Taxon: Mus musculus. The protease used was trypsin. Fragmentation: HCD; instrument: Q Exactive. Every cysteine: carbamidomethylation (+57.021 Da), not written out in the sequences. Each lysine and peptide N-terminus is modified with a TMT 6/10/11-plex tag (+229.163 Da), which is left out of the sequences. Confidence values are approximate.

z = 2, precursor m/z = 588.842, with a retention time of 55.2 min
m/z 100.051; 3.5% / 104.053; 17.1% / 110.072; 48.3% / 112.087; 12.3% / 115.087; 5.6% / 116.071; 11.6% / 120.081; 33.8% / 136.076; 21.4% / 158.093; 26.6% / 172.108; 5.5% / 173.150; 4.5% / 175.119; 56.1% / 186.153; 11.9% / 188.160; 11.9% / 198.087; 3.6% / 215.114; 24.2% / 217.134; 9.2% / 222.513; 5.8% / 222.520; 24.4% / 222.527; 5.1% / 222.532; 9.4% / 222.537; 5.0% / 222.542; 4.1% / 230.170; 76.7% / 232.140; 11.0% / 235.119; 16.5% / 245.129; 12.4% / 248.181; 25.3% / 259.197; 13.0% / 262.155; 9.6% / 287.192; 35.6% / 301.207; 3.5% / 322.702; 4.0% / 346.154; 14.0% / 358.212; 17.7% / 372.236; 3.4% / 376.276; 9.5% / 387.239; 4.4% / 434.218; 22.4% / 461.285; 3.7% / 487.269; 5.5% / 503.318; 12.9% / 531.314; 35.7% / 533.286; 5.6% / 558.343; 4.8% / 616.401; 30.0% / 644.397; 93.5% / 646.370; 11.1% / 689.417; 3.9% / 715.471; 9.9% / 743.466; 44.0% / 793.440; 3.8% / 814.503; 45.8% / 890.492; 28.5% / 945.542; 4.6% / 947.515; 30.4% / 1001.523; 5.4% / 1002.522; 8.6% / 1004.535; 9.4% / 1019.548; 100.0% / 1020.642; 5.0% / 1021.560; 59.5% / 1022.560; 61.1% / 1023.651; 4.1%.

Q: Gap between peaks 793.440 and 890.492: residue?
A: Between the peaks lies a gap of 97.052, matching proline (P), for which the residue mass is 97.053.

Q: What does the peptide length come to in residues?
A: It has 9 residues.

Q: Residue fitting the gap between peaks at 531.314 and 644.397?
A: Gap of 113.083 observed, consistent with residue mass 113.084 for leucine or isoleucine (L/I).

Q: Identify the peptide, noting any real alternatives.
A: GPFLVAMGR (0.99)

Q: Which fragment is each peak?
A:
- imm. M, 104.05
- imm. R-NH3, 112.09
- imm. F, 120.08
- y1-NH3, 158.09
- y1, 175.12
- y2-NH3, 215.11
- internal PF-CO, 217.13
- tag ion, 230.17
- y2, 232.14
- internal PF, 245.13
- a1, 259.20
- b1, 287.19
- y3-NH3, 346.15
- internal PFL, 358.21
- y4, 434.22
- a3, 503.32
- b3, 531.31
- y5, 533.29
- a4, 616.40
- b4, 644.40
- y6, 646.37
- a5, 715.47
- b5, 743.47
- y7, 793.44
- b6, 814.50
- y8, 890.49
- b7, 945.54

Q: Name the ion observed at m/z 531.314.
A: That peak, m/z 531.314, is b3: the first 3 residues (GPF), charge 1+.

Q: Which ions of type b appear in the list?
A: b1, b3, b4, b5, b6 and b7.

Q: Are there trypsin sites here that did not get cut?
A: No missed sites.

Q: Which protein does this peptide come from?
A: LIM domain-binding protein 3 (Ldb3, Q9JKS4), residues 556 to 564.